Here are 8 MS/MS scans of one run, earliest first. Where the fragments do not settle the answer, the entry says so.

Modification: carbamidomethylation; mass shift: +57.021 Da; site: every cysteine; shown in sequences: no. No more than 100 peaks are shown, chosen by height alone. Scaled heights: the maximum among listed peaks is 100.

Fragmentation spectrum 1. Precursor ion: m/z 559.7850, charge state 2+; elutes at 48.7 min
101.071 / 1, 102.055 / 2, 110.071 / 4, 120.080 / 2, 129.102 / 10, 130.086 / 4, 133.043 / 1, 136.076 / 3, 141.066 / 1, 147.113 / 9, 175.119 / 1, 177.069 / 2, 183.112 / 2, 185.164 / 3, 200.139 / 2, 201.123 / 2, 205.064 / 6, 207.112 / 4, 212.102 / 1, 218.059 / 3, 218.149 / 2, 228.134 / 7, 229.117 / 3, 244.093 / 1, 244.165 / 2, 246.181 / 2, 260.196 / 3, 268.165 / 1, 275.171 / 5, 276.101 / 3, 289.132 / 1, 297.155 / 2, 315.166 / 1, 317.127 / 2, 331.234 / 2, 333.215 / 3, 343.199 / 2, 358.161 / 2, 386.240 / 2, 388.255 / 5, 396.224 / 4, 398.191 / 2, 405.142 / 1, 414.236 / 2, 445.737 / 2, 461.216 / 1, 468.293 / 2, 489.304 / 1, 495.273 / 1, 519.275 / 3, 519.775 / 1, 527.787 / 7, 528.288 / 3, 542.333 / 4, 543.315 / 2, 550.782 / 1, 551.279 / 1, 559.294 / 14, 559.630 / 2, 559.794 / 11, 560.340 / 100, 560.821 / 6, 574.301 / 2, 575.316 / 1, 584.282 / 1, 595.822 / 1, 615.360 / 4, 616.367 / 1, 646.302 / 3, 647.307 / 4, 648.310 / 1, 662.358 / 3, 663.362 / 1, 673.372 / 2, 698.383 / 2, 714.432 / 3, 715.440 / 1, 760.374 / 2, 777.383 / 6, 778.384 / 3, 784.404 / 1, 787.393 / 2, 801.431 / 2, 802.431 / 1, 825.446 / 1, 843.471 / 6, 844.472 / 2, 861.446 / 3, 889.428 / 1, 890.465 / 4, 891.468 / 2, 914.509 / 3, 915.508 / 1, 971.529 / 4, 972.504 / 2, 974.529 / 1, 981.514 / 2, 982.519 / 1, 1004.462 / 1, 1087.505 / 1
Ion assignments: 129.102 y1-H2O, 147.113 y1, 527.787 parent-CH4SO++, 205.064 b2, 843.471 y7, 615.360 y5, 110.071 immonium H, 971.529 y9, 130.086 y1-NH3, 714.432 y6, 276.101 b3, 528.288 parent-CH4SO++ M+1, 914.509 y8, 260.196 y2, 120.080 immonium F, 468.293 y4, 331.234 y3, 844.472 y7 M+1, 102.055 immonium E, 177.069 a2, 212.102 b3-CH4SO, 405.142 b4, 550.782 parent-H2O++, 141.066 b2-CH4SO, 551.279 parent-H2O++ M+1, 616.367 y5 M+1, 715.440 y6 M+1, 915.508 y8 M+1
First choice: M(ox)GAEVFHALK
Probability: 0.99
Chemical formula: C50H79N13O14S
Cleavages seen: 9 of 9
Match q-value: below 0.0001

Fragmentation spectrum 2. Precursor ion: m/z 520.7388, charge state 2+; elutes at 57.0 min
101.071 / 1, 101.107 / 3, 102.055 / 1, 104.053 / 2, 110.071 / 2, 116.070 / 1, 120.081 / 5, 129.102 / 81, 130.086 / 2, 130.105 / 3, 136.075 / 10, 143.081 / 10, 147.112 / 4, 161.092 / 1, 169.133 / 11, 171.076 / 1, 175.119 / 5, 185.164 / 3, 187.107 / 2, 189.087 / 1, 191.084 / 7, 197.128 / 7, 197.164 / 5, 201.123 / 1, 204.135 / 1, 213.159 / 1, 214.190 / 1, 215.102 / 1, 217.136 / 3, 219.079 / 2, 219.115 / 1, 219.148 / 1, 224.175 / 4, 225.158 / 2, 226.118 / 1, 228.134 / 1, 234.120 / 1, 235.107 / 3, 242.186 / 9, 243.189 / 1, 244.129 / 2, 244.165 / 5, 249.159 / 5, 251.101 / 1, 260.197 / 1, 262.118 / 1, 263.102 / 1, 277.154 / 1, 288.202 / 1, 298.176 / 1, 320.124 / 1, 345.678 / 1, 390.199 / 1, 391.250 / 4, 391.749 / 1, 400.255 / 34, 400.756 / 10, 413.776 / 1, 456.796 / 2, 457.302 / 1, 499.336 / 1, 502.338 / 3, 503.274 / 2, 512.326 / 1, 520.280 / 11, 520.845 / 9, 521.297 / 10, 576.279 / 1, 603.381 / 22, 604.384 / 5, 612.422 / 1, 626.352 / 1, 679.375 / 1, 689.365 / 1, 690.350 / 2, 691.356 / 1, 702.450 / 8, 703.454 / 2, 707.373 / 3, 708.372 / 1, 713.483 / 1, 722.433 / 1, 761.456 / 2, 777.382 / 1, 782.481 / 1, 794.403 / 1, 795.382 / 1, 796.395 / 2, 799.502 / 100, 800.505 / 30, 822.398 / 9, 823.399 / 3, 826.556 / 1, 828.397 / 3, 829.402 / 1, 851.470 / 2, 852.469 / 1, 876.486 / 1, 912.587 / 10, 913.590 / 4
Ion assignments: 129.102 y1-H2O, 822.398 y7, 191.084 a2, 120.081 immonium F, 147.112 y1, 130.105 y1-H2O M+1, 707.373 y6, 101.107 immonium K, 823.399 y7 M+1, 690.350 y6-NH3, 130.086 y1-NH3, 104.053 immonium M, 219.079 b2, 390.199 y3, 102.055 immonium E, 691.356 y6-NH3 M+1, 345.678 y6-NH3++, 689.365 y6-H2O, 708.372 y6 M+1
First choice: SMDGFLNEK
Probability: 0.90
Chemical formula: C44H69N11O16S
Cleavages seen: 4 of 8
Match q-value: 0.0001

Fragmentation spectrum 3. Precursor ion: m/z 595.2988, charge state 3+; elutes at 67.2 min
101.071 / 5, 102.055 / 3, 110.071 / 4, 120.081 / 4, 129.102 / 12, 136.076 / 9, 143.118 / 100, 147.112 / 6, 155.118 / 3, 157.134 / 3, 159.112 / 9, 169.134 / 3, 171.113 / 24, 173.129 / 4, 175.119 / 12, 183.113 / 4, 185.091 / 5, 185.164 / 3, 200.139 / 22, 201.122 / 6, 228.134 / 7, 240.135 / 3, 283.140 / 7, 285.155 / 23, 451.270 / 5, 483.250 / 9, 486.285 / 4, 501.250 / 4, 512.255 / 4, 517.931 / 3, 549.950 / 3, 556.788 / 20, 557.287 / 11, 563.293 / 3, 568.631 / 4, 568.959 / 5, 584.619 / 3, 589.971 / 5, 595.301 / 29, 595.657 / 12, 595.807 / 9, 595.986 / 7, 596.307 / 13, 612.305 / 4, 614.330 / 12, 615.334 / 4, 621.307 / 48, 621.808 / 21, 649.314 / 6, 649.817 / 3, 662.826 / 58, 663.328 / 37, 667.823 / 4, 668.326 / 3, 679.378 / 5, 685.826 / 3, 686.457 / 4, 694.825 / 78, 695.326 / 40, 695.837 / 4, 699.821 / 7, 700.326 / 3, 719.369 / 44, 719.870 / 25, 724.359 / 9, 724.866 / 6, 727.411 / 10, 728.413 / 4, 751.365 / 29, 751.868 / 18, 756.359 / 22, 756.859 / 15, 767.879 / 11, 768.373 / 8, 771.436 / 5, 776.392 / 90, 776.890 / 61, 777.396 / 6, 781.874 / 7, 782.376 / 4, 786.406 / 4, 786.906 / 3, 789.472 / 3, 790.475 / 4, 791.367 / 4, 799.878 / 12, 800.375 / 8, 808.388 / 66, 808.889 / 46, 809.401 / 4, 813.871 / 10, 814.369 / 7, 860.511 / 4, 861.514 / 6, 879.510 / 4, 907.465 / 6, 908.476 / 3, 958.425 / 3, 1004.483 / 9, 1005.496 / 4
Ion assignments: 595.301 parent+++, 614.330 y4, 175.119 y1, 727.411 y5, 136.076 immonium Y, 185.091 a2, 451.270 y3, 615.334 y4 M+1, 728.413 y5 M+1, 786.406 y13++, 958.425 b9, 786.906 y13++ M+1, 102.055 immonium E
First choice: DPSNSEKEAVLYIYR
Probability: 0.90
Chemical formula: C79H122N20O27
Cleavages seen: 6 of 14
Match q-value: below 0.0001

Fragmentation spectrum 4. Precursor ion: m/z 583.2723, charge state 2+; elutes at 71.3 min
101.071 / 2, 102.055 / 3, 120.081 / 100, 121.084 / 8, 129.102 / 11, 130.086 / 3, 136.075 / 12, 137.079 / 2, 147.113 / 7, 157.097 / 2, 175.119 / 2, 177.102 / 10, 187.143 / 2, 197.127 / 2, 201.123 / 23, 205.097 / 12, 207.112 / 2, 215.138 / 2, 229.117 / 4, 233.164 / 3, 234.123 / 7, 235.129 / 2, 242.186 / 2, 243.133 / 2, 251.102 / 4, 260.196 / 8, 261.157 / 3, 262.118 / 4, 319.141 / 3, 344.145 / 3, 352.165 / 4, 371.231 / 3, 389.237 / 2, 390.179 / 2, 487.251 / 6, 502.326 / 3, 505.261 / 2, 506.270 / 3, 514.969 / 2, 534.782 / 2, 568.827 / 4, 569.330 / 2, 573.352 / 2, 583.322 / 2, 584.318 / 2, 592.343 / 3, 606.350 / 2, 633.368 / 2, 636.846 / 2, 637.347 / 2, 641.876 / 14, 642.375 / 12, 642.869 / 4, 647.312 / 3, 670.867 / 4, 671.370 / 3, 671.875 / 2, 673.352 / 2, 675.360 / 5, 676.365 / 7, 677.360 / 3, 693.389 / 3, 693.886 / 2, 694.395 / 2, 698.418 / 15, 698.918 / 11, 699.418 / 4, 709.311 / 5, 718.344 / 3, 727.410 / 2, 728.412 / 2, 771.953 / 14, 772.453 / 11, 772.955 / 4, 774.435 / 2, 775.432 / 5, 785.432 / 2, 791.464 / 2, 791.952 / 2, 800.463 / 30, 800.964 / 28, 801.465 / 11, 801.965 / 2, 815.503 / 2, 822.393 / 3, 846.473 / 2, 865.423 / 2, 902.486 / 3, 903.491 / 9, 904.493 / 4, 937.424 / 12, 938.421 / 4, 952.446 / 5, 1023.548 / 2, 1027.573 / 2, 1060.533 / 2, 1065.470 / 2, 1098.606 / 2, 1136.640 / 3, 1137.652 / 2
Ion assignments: 120.081 immonium F, 201.123 a2, 937.424 y8, 129.102 y1-H2O, 121.084 immonium F M+1, 147.113 y1, 709.311 y6, 229.117 b2, 938.421 y8 M+1, 344.145 b3, 130.086 y1-NH3, 822.393 y7
First choice: DIDIDDNAFK
Probability: 0.99
Chemical formula: C50H76N12O20
Cleavages seen: 4 of 9
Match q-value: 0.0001
Looks chimeric with: NFGAVGIGLCR (2+), giving 175.119 y1, 262.118 b2, 319.141 b3, 390.179 b4, 675.360 y6, 902.486 y9

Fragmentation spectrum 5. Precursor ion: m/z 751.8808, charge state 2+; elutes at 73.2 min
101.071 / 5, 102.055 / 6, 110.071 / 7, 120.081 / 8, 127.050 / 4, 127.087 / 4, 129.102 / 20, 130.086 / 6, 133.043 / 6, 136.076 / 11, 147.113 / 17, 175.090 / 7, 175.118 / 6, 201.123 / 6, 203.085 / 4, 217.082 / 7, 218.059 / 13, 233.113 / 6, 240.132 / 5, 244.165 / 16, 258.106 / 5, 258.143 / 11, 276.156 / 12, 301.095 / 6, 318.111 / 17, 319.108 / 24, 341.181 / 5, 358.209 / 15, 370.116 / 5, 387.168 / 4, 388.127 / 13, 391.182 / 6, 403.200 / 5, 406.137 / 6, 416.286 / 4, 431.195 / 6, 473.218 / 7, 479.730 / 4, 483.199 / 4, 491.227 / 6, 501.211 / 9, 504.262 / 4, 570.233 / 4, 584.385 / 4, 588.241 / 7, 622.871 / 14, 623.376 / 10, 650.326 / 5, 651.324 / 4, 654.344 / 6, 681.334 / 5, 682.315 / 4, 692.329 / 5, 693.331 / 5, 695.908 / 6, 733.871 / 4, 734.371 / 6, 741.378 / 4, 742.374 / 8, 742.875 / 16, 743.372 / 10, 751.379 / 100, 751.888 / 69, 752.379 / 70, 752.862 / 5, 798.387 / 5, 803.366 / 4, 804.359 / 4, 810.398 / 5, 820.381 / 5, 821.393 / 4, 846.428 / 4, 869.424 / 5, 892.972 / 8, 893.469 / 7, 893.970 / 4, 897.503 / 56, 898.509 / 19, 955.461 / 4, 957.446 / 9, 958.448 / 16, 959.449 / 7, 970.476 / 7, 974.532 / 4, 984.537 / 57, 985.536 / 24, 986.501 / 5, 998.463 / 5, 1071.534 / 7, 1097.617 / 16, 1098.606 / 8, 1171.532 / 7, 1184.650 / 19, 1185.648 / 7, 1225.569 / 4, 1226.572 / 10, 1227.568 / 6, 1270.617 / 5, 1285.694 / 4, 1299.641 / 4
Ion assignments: 984.537 y9, 897.503 y8, 319.108 b3, 985.536 y9 M+1, 129.102 y1-H2O, 1184.650 y11, 898.509 y8 M+1, 147.113 y1, 1097.617 y10, 244.165 y2, 742.875 parent-H2O++, 358.209 y3, 218.059 b2, 388.127 b4-H2O, 743.372 parent-H2O++ M+1, 501.211 b5-H2O, 1185.648 y11 M+1, 588.241 b6-H2O, 217.082 int TD, 201.123 int SL, 130.086 y1-NH3, 406.137 b4, 133.043 a1, 301.095 b3-H2O, 654.344 int PTDLIN, 341.181 y3-NH3, 1285.694 y12, 804.359 b8, 584.385 y5
First choice: CGTSLSPTDLINPK
Probability: 0.99
Chemical formula: C63H107N17O23S
Cleavages seen: 10 of 13
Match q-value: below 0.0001

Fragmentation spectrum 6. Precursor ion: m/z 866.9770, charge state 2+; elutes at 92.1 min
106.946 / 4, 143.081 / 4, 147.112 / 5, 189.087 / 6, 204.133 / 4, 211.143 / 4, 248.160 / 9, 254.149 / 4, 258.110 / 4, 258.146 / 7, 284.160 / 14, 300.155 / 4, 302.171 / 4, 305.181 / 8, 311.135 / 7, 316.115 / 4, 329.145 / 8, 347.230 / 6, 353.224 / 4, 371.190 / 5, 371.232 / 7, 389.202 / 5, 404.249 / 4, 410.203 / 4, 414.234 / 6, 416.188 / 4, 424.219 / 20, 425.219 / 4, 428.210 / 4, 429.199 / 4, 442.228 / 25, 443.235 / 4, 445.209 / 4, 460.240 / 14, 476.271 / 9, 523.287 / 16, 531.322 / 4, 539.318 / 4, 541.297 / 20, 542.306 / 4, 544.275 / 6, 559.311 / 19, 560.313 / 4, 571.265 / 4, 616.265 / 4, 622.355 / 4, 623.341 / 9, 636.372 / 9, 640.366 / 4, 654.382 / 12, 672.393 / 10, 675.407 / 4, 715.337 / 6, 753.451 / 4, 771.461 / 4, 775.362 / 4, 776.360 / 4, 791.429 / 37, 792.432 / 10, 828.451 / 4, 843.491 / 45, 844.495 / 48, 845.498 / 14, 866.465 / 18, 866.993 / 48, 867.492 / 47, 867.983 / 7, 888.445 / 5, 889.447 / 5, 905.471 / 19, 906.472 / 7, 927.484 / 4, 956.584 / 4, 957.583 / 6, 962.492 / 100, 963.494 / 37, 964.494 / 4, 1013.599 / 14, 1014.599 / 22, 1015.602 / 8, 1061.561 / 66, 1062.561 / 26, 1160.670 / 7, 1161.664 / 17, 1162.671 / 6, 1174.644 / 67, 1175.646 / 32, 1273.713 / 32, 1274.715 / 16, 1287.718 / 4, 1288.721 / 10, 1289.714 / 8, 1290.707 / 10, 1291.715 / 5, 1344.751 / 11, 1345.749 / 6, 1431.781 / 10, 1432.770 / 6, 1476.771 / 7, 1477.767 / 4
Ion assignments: 962.492 y9, 1174.644 y11, 1061.561 y10, 963.494 y9 M+1, 791.429 y7, 1175.646 y11 M+1, 1273.713 y12, 1062.561 y10 M+1, 442.228 b5-H2O, 541.297 b6-H2O, 905.471 y8, 559.311 b6, 1274.715 y12 M+1, 460.240 b5, 284.160 b3-H2O, 654.382 b7-H2O, 1344.751 y13, 672.393 b7, 1431.781 y14, 792.432 y7 M+1, 623.341 y5, 248.160 y2, 476.271 y4, 906.472 y8 M+1, 258.146 int SAV, 189.087 b2, 544.275 int PAFEV, 1345.749 y13 M+1, 347.230 y3, 371.190 b4-H2O, 389.202 b4, 147.112 y1, 888.445 y8-NH3, 889.447 y8-NH3 M+1, 445.209 int PAFE, 302.171 b3, 443.235 b5-H2O M+1, 542.306 b6-H2O M+1, 753.451 b8-H2O, 771.461 b8, 964.494 y9 M+2, 560.313 b6 M+1
First choice: STLSAVLVGNPAFEVTK
Probability: 0.99
Chemical formula: C78H129N19O25
Cleavages seen: 14 of 16
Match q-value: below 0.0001
Organism: Bacteroides intestinalis
Looks chimeric with: AALGEEFGLPAGTLVTGK (2+), giving 143.081 b2, 204.133 y2, 305.181 y3, 404.249 y4, 675.407 y7, 775.362 b8, 843.491 y9, 1013.599 y11, 1160.670 y12, 1289.714 y13

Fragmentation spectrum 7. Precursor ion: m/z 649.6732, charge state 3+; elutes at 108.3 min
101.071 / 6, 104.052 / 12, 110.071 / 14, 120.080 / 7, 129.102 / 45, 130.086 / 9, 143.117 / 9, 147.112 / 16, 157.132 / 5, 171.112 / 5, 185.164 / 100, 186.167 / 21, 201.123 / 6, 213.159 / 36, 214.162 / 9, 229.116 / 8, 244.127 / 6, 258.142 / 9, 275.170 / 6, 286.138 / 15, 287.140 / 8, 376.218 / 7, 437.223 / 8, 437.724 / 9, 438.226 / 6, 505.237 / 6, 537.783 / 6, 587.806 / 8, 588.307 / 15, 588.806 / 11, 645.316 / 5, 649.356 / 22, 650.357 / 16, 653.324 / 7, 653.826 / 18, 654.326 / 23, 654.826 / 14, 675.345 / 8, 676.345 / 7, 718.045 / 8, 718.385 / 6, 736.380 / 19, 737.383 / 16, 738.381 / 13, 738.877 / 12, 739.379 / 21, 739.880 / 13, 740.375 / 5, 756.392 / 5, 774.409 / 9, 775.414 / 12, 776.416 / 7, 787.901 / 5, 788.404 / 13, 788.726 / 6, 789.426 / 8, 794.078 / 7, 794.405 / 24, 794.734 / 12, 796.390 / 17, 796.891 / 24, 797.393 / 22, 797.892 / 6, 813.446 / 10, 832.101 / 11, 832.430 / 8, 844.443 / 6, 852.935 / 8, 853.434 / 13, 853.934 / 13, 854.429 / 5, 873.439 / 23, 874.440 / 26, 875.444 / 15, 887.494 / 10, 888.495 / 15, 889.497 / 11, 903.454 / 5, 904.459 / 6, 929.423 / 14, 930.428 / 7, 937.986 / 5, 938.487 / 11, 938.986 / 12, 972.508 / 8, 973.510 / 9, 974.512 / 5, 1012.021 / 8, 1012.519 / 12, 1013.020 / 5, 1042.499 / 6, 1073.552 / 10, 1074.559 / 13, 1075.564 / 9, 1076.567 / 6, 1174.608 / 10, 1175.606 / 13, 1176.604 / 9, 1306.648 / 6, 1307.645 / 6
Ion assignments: 874.440 y7, 873.439 b9, 875.444 y7 M+1, 588.307 y10++, 1074.559 y9, 1175.606 y10, 938.986 y17++ M+1, 938.487 y17++, 588.806 y10++ M+1, 1073.552 b11, 1176.604 y10 M+1, 1075.564 y9 M+1, 437.724 y7++, 774.409 y14++, 973.510 y8, 1076.567 y9 M+2, 101.071 immonium Q, 537.783 y9++, 438.226 y7++ M+1, 974.512 y8 M+1
First choice: AQVTLSDGTTVWLNANTR
Probability: 0.40
Other contenders: VIPYWKDATHVETYPK 0.20
The evidence is split between these peptides.
Looks chimeric with: VLNDKFGILDGLMTTVHSTTATQK (4+), giving 147.112 y1, 213.159 b2, 275.170 y2, 376.218 y3, 736.380 y7, 887.494 b8, 972.508 y9

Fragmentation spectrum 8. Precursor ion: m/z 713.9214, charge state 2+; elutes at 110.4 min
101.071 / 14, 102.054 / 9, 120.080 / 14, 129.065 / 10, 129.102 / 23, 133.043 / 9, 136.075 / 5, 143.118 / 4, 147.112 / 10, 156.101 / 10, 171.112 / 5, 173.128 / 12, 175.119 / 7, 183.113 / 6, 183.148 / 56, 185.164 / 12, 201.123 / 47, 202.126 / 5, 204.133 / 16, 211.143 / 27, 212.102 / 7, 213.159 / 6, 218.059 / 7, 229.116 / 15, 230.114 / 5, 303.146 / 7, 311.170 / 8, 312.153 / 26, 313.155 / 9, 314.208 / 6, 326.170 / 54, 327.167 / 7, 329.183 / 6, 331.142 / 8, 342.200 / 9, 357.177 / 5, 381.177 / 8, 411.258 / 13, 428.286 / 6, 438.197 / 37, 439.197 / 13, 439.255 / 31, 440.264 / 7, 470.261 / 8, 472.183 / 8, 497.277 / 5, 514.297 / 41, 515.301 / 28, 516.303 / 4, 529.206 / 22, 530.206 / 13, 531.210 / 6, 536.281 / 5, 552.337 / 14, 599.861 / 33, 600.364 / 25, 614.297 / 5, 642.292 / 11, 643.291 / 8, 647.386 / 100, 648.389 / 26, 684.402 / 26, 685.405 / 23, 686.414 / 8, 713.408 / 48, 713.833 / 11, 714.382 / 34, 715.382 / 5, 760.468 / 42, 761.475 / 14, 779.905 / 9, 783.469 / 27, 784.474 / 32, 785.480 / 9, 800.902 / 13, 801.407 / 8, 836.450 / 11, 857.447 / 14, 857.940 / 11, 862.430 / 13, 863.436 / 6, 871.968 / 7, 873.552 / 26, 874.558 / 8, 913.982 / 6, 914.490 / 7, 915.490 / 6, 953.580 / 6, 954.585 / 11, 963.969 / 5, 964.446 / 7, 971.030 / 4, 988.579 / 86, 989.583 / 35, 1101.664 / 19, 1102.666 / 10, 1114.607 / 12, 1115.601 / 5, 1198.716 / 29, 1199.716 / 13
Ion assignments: 647.386 y5, 988.579 y8, 326.170 b3, 201.123 a2, 760.468 y6, 989.583 y8 M+1, 599.861 y10++, 439.255 b4, 1198.716 y10, 648.389 y5 M+1, 873.552 y7, 600.364 y10++ M+1, 1101.664 y9, 229.116 b2, 761.475 y6 M+1, 552.337 int PIDII, 411.258 a4, 1199.716 y10 M+1, 1102.666 y9 M+1, 342.200 int IDI, 102.054 a1, 874.558 y7 M+1, 175.119 y1, 136.075 immonium Y, 202.126 a2 M+1
First choice: EVPIDIIPLYVR
Probability: 0.98
Chemical formula: C68H111N15O18
Cleavages seen: 7 of 11
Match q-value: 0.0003

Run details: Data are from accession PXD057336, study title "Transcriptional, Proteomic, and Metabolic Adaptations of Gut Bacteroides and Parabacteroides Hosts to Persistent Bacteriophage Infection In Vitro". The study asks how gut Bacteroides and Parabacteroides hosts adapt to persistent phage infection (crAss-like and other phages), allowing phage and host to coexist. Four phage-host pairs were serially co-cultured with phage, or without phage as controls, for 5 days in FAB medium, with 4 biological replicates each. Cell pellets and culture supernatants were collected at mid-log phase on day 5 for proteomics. Peptides were generated by digestion with trypsin. Precursors were fragmented using HCD; instrument: Orbitrap Exploris 480.